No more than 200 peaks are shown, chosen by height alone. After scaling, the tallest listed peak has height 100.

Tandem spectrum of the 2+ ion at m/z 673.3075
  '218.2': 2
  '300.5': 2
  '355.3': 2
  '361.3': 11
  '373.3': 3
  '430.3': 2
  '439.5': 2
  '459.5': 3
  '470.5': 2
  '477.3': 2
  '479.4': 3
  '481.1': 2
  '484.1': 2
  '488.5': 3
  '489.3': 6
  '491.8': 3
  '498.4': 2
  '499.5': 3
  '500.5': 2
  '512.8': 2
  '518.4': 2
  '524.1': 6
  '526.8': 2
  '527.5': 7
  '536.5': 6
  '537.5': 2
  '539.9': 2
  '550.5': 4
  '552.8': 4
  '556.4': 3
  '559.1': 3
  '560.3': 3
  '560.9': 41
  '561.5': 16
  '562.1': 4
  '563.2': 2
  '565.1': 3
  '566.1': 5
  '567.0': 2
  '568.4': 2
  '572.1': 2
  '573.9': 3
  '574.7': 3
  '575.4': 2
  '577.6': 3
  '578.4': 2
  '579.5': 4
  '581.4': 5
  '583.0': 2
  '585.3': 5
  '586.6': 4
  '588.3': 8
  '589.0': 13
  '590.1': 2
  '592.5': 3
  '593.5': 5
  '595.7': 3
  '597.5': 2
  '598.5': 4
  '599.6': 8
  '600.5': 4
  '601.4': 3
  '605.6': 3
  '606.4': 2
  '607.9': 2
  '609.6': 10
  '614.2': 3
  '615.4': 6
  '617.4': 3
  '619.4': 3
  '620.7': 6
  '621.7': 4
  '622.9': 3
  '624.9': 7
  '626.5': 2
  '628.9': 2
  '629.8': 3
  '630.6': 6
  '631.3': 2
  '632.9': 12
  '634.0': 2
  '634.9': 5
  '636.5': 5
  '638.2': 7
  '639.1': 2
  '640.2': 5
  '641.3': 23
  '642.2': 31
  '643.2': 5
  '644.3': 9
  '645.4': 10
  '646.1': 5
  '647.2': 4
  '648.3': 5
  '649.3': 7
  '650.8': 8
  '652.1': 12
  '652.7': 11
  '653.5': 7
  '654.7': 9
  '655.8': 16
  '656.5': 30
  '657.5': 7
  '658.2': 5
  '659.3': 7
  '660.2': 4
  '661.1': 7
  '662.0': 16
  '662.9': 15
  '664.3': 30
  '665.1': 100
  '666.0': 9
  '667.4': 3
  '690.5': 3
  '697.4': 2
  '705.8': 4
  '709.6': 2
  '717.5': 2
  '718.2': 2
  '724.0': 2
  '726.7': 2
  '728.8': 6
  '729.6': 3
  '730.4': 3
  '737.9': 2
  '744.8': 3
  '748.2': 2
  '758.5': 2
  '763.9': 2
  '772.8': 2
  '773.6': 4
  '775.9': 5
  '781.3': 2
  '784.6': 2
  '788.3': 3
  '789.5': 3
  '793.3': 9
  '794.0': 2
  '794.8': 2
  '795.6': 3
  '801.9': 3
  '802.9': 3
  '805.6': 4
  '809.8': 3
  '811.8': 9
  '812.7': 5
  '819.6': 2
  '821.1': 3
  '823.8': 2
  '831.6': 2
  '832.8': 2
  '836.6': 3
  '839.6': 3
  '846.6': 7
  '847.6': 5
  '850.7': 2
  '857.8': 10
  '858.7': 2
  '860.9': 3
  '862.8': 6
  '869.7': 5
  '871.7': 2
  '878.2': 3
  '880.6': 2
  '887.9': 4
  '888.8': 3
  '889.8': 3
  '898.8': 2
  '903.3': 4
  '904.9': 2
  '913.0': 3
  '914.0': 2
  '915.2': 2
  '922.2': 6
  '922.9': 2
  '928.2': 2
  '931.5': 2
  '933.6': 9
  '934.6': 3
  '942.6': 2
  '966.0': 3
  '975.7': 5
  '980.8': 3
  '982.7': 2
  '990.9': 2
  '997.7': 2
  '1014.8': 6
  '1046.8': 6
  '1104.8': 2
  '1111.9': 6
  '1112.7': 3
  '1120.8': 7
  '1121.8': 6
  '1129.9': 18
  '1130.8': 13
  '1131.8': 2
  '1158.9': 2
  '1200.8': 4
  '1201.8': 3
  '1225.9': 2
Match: GLELSEEEHM(+15.99)R (prob. 0.95)
Formula: C54H88N16O22S; Calculated mass: 1344.5980 Da; Mass error: +1.8 ppm; Observed mass: 1344.600 Da; Stretches of unproven order: G1-L4, S5-R11
Peak assignments:
665.1,p-NH3²⁺
664.3,p-H2O²⁺
933.6,y7
934.6,y7 13C

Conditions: The specimen is from Selaginella moellendorffii. Experimental condition: run type: fraction series; material: green tissue; extract: native protein extract, size exclusion chromatography; fraction: SEC fraction 20. Peptides were generated by digestion with trypsin. Source instrument: Orbitrap Fusion Lumos. Fragments were measured at unit resolution, so match them within 0.5 m/z.